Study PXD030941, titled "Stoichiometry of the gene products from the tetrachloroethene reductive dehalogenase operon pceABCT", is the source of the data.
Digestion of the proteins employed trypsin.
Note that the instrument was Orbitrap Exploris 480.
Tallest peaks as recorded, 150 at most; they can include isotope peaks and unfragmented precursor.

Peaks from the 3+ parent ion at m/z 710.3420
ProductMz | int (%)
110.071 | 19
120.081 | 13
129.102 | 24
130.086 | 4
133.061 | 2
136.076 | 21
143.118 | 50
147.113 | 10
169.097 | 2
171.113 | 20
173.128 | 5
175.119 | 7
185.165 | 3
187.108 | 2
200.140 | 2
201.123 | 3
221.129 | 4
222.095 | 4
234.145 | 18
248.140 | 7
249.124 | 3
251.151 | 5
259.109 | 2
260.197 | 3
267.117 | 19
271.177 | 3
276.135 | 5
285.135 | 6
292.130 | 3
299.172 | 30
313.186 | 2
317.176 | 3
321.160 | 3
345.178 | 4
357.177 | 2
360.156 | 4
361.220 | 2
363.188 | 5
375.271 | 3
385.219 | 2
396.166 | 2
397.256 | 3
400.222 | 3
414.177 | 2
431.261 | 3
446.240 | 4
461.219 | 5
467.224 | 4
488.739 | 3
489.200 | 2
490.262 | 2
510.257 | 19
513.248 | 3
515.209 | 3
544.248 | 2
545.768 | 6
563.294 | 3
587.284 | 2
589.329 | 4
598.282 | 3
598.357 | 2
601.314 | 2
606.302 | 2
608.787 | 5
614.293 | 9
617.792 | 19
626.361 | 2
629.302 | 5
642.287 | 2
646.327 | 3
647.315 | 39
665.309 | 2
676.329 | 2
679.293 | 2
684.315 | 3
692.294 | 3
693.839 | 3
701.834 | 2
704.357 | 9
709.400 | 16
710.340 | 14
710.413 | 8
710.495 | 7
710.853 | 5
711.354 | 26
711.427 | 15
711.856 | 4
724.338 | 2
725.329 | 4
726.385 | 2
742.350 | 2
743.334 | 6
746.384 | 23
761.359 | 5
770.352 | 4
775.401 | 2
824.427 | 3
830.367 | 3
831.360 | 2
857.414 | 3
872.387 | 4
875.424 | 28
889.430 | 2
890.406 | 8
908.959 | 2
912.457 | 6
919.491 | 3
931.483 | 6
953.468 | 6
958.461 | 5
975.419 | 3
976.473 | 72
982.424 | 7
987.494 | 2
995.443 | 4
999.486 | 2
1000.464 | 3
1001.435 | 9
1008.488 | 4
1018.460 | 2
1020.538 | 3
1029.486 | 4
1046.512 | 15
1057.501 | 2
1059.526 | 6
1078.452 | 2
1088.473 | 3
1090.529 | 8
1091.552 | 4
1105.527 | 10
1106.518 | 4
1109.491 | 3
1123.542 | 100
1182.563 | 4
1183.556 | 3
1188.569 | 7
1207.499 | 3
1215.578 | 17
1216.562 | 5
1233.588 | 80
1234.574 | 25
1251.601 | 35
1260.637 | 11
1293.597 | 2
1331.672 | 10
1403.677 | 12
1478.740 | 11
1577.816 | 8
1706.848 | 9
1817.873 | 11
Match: MYQEVFAGLHEDPSQHLK
Reliability: 99%
Theoretical neutral mass: 2128.0048 Da | Intensity explained: 17% | Cleavages seen: 12 of 17 | Stretches of unproven order: Y2-Q3, G8-L9, D12-Q15
Peaks accounted for:
- 129.102: y1-H2O
- 136.076: imm. Y
- 267.117: a2
- 110.071: imm. H
- 710.340: prec^3
- 120.081: imm. F
- 1817.873: y16-NH3
- 1260.637: y11
- 1478.740: y13
- 1331.672: y12
- 147.113: y1
- 1706.848: y15
- 1577.816: y14
- 1090.529: y9
- 953.468: y8
- 545.768: y9^2
- 130.086: y1-NH3
- 260.197: y2
- 824.427: y7
- 397.256: y3
- 999.486: y17^2
- 908.959: y16-H2O^2